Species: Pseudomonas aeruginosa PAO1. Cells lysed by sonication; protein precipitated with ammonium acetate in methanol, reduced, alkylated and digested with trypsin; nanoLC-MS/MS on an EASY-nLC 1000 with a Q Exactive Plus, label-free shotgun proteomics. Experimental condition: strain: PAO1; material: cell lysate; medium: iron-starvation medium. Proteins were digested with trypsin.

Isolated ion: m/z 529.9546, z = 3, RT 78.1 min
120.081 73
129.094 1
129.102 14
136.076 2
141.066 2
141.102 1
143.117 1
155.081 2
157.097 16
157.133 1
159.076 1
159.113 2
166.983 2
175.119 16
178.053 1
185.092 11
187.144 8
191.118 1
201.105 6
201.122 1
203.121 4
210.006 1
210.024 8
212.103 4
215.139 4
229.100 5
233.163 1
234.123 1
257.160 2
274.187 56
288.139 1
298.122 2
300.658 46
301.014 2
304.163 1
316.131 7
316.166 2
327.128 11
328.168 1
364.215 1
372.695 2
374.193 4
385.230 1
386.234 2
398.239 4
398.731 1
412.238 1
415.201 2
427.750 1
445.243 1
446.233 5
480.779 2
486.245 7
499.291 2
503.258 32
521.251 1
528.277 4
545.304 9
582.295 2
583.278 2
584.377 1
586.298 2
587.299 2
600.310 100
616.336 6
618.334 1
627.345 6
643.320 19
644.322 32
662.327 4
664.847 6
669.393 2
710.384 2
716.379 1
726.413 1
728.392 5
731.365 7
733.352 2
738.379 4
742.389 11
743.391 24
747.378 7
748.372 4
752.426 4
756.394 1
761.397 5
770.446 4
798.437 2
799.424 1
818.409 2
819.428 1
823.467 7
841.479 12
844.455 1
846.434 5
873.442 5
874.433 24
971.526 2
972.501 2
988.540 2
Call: IKQEIGTAFPGGDVR
How sure: secure, 99%
Modifications: none
Chemical formula: C70H114N20O22
Theoretical neutral mass: 1586.8417 Da
Matched intensity: 55%
Bonds covered: 9 of 14
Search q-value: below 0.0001
Protein match: Cell shape-determining protein MreB (mreB, Q9HVU0)
Position in protein: 216-230
Species: Pseudomonas aeruginosa
Residues whose order the peaks leave open: I1-E4, I5-G6, G12-D13
Peak labels: 175.12 [y1] | 274.19 [y2] | 446.23 [y4] | 503.26 [y5] | 600.31 [y6] | 300.66 [y6^2] | 747.38 [y7] | 374.19 [y7^2] | 818.41 [y8] | 499.29 [b4] | 669.39 [b6] | 770.45 [b7] | 841.48 [b8] | 988.54 [b9] | 257.16 [y2-NH3] | 582.30 [y6-H2O] | 583.28 [y6-NH3] | 752.43 [b7-H2O] | 823.47 [b8-H2O] | 412.24 [b8-H2O^2] | 971.53 [b9-NH3] | 141.07 [int GT-H2O] | 155.08 [int PG] | 159.08 [int GT] | 212.10 [int PGG] | 316.17 [int AFP] | 327.13 [int PGGD] | 120.08 [imm F]
Apparently also in the isolation window: SPMVGTFYR, 2+, precursor 529.26. Ions: 185.09 [b2] | 316.13 [b3] | 415.20 [b4] | 586.30 [y4] | 643.32 [y5] | 742.39 [y6]